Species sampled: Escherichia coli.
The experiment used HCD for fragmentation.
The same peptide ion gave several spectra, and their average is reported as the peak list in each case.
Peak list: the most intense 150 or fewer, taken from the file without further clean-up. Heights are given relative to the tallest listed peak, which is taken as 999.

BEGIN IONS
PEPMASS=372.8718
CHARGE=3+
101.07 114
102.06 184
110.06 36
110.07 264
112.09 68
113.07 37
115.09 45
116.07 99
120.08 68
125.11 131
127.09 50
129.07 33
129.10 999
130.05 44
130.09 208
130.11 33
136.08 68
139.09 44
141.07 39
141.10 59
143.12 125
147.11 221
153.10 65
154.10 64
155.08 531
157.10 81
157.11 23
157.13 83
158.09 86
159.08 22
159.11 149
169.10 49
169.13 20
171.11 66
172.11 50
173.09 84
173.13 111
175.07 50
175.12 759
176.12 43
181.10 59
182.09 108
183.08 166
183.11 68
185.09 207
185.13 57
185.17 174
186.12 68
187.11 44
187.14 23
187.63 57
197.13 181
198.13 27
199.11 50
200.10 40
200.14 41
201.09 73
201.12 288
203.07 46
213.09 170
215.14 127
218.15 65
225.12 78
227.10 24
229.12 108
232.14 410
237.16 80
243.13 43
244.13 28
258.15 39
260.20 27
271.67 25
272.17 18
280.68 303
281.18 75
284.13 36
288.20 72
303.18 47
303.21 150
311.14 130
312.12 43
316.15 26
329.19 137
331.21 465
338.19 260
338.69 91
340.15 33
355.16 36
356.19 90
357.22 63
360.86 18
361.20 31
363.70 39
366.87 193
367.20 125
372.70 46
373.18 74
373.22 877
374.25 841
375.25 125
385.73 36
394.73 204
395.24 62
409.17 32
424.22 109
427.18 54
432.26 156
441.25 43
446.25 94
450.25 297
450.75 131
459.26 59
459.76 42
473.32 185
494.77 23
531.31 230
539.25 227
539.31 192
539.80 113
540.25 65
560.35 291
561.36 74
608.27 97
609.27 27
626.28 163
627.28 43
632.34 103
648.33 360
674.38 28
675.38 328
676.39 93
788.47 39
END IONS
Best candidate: QAELDSVAKR, probability 0.99
Theoretical neutral mass: 1115.5935 Da; Matched intensity: 36%; Cleavages seen: 9 of 9; Order not shown by the fragments: none
Peaks accounted for:
101.07  a1
102.06  imm(E)
112.09  imm(R-NH3)
157.11  y1-H2O
158.09  y1-NH3
172.11  a2
175.12  y1
176.12  y1+i
182.09  b2-H2O
183.08  b2-NH3
187.63  y3(2+)
200.10  b2
237.16  y4(2+)
258.15  internal SVA
271.67  y5-H2O(2+)
272.17  y5-H2O(2+)+i
280.68  y5(2+)
281.18  y5(2+)+i
303.21  y2
311.14  b3-H2O
312.12  b3-NH3
316.15  internal LDS
329.19  y6-H2O(2+)
338.19  y6(2+)
338.69  y6(2+)+i
357.22  y3-NH3
366.87  parent-H2O(3+)
367.20  parent-H2O(3+)+i
373.18  internal DSVA
385.73  y7-H2O(2+)
394.73  y7(2+)
395.24  y7(2+)+i
424.22  b4-H2O
450.25  y8-H2O(2+)
450.75  y8-H2O(2+)+i
459.26  y8(2+)
459.76  y8(2+)+i
473.32  y4
494.77  y9(2+)
539.25  b5-H2O
540.25  b5-H2O+i
560.35  y5
561.36  y5+i
626.28  b6-H2O
627.28  b6-H2O+i
675.38  y6
676.39  y6+i
788.47  y7